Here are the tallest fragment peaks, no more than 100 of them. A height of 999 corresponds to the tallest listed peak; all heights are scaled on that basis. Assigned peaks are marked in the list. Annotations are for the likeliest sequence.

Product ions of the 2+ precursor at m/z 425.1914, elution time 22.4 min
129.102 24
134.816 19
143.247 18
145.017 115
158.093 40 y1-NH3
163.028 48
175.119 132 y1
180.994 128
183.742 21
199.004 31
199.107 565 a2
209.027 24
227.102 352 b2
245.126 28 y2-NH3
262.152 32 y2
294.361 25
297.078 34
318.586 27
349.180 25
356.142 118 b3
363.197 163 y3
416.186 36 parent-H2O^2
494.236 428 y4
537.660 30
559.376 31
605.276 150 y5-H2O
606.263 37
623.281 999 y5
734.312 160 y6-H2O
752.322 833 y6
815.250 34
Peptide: PEEMTSR - 99%
Modifications: none
Intensity explained: 86%
Bonds covered: 6 of 6
Protein: Protein arginine N-methyltransferase 8 (PRMT8, Q9NR22)
Position in protein: 67-73
Order not shown by the fragments: none

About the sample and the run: The sample material stems from Homo sapiens. These are HCD spectra.